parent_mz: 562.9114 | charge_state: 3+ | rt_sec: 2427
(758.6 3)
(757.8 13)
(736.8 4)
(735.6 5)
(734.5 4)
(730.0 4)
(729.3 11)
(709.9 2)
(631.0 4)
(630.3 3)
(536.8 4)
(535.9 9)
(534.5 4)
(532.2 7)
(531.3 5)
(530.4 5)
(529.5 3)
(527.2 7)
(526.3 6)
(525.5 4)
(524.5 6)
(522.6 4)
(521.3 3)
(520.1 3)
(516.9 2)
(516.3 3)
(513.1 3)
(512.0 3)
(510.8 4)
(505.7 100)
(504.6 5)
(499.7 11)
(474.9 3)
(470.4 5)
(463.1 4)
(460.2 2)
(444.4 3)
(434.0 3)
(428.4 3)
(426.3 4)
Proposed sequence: no reliable match

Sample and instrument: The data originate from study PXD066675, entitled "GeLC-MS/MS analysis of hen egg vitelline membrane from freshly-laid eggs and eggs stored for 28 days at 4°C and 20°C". The sample material stems from Gallus gallus. The sample: strain: Lohmann Tradition laying hens; material: egg vitelline membrane; time: 28 days storage; treatment: storage at 20 °C. Protease: trypsin. Instrument: LTQ Orbitrap Velos. Fragment tolerance: 0.5 m/z.